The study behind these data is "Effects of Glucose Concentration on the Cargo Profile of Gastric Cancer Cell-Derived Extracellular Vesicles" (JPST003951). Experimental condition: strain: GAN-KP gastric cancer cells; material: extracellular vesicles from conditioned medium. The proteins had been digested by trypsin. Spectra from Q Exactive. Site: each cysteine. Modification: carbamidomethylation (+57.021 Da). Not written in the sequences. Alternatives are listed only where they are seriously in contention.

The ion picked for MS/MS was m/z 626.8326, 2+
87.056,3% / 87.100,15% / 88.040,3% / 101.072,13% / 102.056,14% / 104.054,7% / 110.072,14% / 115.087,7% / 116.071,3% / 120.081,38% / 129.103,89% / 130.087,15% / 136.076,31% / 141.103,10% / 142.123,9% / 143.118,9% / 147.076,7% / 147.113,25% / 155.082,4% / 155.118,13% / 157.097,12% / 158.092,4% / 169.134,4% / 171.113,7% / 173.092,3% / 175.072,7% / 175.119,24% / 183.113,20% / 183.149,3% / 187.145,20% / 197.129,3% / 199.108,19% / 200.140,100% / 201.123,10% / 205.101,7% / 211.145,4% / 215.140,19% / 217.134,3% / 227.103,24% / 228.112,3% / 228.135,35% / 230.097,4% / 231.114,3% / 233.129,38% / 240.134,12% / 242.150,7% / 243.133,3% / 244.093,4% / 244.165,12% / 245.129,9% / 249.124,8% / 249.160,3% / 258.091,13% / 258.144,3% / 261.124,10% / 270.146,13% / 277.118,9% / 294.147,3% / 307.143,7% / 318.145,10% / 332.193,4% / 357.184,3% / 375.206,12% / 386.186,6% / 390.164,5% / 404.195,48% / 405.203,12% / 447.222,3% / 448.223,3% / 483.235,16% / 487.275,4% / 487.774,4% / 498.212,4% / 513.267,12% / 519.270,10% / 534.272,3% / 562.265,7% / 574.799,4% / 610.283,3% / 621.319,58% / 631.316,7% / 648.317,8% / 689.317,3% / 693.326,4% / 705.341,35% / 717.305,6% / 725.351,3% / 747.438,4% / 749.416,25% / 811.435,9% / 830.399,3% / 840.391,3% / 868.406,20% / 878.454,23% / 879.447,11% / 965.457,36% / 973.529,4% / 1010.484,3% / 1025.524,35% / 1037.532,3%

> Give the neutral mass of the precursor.
Result 1251.651 Da; calc: (m/z − 1.00728) × 2.

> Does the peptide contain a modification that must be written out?
No reportable modification.

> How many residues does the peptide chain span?
10 residues long.

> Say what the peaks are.
mz,ion
87.056,a1+
102.056,Imm-E
104.054,Imm-M
120.081,Imm-F
158.092,y1-NH3+
175.119,y1+
200.140,a2+
228.135,b2+
375.206,b3+
513.267,y8++
621.319,y5+
749.416,y6+
878.454,y7+
1025.524,y8+

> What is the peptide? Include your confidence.
NIFEKPFMAR
Posterior probability: 98%

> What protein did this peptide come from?
Lactadherin (Mfge8, P21956), residues 432 to 441.

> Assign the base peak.
The annotation at m/z 200.140 is a2+, which stands for the first 2 residues (NI), charge 1+, minus CO.

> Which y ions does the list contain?
y1, y5, y6, y7 and y8.